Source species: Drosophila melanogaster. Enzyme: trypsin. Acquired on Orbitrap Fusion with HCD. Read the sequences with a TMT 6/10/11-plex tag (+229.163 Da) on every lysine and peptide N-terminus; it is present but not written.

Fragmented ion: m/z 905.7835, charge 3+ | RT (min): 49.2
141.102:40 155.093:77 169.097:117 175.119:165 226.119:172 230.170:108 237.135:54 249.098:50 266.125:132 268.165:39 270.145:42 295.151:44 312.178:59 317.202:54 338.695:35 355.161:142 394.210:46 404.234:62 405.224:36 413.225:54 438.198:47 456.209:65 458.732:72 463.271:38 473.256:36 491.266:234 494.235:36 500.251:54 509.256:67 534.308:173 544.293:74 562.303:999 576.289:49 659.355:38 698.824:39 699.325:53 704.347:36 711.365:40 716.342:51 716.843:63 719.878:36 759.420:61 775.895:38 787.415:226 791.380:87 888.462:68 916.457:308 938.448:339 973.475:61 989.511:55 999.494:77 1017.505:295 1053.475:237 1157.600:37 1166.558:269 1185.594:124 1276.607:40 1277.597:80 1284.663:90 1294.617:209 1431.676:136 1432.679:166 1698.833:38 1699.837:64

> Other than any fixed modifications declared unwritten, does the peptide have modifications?
No reportable modification.

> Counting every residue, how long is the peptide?
Residues: 22.

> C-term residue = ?
Arginine, written R.

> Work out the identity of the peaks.
141.102 = AP-CO internal | 169.097 = AP internal | 175.119 = y1+ | 226.119 = PQ internal | 230.170 = intact tag | 237.135 = VH internal | 266.125 = HQ internal | 268.165 = PAV internal | 270.145 = TPA internal | 295.151 = y2-NH3+ | 312.178 = y2+ | 317.202 = b1+ | 355.161 = PQE internal | 404.234 = b2+ | 405.224 = PAVH internal | 413.225 = y3+ | 456.209 = PQET internal | 463.271 = a3+ | 473.256 = b3-H2O+ | 491.266 = b3+ | 494.235 = HQID internal | 534.308 = a4+ | 544.293 = b4-H2O+ | 562.303 = b4+ | 576.289 = y4+ | 659.355 = b5+ | 704.347 = y5+ | 711.365 = b12++ | 716.342 = y11++ | 716.843 = y11++ isotope | 759.420 = a6+ | 787.415 = b6+ | 791.380 = y6+ | 888.462 = a7+ | 916.457 = b7+ | 938.448 = y7+ | 989.511 = a8+ | 999.494 = b8-H2O+ | 1017.505 = b8+ | 1053.475 = y8+ | 1157.600 = a10+ | 1166.558 = y9+ | 1185.594 = b10+ | 1276.607 = y10-H2O+ | 1277.597 = y10-NH3+ | 1284.663 = b11+ | 1294.617 = y10+ | 1431.676 = y11+ | 1432.679 = y11+ isotope | 1698.833 = y14+ | 1699.837 = y14+ isotope

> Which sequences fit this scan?
SSSAPQETPAVHQIDFSQYTHR
Certainty: 99%
Also possible: nothing close

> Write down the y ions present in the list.
y1, y2, y3, y4, y5, y6, y7, y8, y9, y10, y11 and y14.

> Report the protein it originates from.
Ryanodine receptor (RyR, Q24498), residues 4615 to 4636 (not unique: other genes encoding it, 1).

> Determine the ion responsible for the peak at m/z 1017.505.
Peak m/z 1017.505 -> b8+: the first 8 residues (SSSAPQET), charge 1+.

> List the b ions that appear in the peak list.
b1, b2, b3, b4, b5, b6, b7, b8, b10, b11 and b12.